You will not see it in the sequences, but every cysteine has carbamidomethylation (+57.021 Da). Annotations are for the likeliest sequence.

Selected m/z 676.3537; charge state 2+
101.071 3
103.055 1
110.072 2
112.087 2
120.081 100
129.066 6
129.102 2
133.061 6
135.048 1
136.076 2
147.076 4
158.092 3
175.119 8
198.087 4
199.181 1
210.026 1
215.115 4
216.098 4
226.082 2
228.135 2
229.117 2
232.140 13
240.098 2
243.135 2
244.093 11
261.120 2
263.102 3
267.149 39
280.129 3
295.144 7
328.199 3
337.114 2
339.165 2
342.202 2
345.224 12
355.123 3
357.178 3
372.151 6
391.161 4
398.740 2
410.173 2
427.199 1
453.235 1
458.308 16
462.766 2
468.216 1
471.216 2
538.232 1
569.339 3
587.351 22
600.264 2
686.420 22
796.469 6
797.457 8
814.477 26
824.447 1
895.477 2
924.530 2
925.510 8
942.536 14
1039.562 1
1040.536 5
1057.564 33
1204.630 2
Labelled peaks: 175.12 -> y1 +R, 232.14 -> y2 +G, 345.22 -> y3 +L, 458.31 -> y4 +I, 587.35 -> y5 +E, 686.42 -> y6 +V, 814.48 -> y7 +Q, 942.54 -> y8 +Q, 1057.56 -> y9 +N[+0.9840], 1204.63 -> y10 +F, 295.14 -> b2 +FF, 410.17 -> b3 +N[+0.9840], 538.23 -> b4 +Q, 158.09 -> y1-NH3, 215.12 -> y2-NH3, 328.20 -> y3-NH3, 569.34 -> y5-H2O, 796.47 -> y7-H2O, 797.46 -> y7-NH3, 398.74 -> y7-H2O(2+), 924.53 -> y8-H2O, 925.51 -> y8-NH3, 462.77 -> y8-H2O(2+), 1039.56 -> y9-H2O, 1040.54 -> y9-NH3, 267.15 -> a2, 216.10 -> internal-N[+0.9840]Q-CO, 228.14 -> internal-QV, 229.12 -> internal-VE, 243.14 -> internal-EI, 244.09 -> internal-N[+0.9840]Q, 263.10 -> internal-FN[+0.9840], 339.17 -> internal-QVE-H2O, 342.20 -> internal-VEI, 357.18 -> internal-QVE, 372.15 -> internal-N[+0.9840]QQ, 391.16 -> internal-FN[+0.9840]Q, 471.22 -> internal-N[+0.9840]QQV, 101.07 -> imm. Q, 112.09 -> imm. R-NH3, 120.08 -> imm. F
Shortlist:
1. FFN[+0.9840]QQVEILGR, probability 99%
Modifications: deamidation on N3 | Monoisotopic mass: 1350.6932 Da | Error: -0.3 ppm | Bond coverage: 10 of 10 | Organism: Homo sapiens | Measured neutral mass: 1350.693 Da | Residues the ladder does not order: none

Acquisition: The sample is from Homo sapiens. The sample: material: ejaculated spermatozoa. Proteolytic enzyme: trypsin. Fragmentation type: HCD.